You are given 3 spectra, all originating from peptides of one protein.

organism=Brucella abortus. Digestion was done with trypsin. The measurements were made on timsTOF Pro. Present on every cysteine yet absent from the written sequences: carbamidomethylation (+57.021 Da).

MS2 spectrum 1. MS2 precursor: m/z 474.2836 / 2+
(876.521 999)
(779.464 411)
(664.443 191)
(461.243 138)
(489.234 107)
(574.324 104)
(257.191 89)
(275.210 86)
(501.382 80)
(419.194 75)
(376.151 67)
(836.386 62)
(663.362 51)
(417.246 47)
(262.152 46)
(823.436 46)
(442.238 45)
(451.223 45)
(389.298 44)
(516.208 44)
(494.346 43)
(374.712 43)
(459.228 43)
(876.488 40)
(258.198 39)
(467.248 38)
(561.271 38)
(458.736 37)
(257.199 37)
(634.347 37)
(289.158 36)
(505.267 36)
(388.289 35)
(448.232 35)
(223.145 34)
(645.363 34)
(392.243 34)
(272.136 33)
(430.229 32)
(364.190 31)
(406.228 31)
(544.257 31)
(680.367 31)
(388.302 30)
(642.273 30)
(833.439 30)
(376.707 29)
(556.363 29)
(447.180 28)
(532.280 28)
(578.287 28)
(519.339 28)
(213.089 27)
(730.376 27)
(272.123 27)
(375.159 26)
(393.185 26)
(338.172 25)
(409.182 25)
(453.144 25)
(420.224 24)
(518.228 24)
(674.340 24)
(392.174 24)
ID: APDYLLKK - very strong, 99%
Ions assigned:
m/z 876.52: y7
m/z 779.46: y6
m/z 664.44: y5
m/z 489.23: internal PDYL
m/z 275.21: y2
m/z 501.38: y4
m/z 419.19: a4
m/z 376.15: internal PDY
m/z 257.20: y2-H2O
m/z 505.27: internal DYLL
m/z 388.29: y3
m/z 447.18: b4
m/z 213.09: internal PD

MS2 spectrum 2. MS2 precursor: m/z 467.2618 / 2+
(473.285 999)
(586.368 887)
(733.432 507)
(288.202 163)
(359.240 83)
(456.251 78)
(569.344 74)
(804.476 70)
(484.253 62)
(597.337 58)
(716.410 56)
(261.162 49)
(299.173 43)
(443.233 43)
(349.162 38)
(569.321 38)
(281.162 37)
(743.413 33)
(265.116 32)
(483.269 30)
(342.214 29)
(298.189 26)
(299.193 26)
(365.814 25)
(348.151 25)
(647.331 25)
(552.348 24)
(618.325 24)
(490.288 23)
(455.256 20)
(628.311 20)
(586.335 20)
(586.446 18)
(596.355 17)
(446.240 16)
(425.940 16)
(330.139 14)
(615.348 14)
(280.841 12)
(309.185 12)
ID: EAFINAIR - very strong, 99%
Ions assigned:
m/z 473.29: y4
m/z 586.37: y5
m/z 733.43: y6
m/z 288.20: y2
m/z 359.24: y3
m/z 456.25: y4-NH3
m/z 569.34: y5-NH3
m/z 804.48: y7
m/z 716.41: y6-NH3
m/z 261.16: internal FI
m/z 299.17: internal INA
m/z 443.23: b4-H2O
m/z 342.21: y3-NH3
m/z 348.15: b3
m/z 628.31: b6-H2O
m/z 446.24: internal AFIN
m/z 330.14: b3-H2O

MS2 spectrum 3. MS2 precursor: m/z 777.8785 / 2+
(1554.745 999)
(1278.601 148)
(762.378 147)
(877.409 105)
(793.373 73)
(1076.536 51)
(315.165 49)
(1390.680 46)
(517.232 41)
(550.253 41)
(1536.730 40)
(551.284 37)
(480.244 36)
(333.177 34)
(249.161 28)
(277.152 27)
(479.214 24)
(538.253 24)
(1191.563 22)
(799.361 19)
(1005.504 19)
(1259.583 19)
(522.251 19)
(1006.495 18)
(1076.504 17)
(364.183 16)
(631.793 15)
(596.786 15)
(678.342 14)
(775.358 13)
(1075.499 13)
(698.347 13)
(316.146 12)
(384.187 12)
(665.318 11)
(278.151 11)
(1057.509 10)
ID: YLSDAKDPNAFEGK - very strong, 99%
Ions assigned:
m/z 1554.75: parent
m/z 1278.60: y12
m/z 762.38: y7
m/z 877.41: y8
m/z 793.37: b7
m/z 1076.54: y10
m/z 315.17: y3-H2O
m/z 550.25: b5
m/z 551.28: y5
m/z 480.24: y4
m/z 333.18: y3
m/z 249.16: a2
m/z 277.15: b2
m/z 479.21: b4
m/z 538.25: b10²⁺
m/z 1191.56: y11
m/z 1005.50: y9
m/z 522.25: a5
m/z 1076.50: b10 13C
m/z 364.18: b3
m/z 678.34: b6
m/z 775.36: b7-H2O
m/z 1075.50: b10
m/z 316.15: y3-NH3
m/z 665.32: y6
m/z 1057.51: b10-H2O

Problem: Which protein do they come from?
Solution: Dehydratase, IlvD/Edd family (BruAb2_0293, Q579F7).

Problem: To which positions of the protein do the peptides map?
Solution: EAFINAIR (265-272), YLSDAKDPNAFEGK (412-425), APDYLLKK (473-480).

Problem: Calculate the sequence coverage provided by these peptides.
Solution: They cover 5% of the protein, 30 of its 601 residues.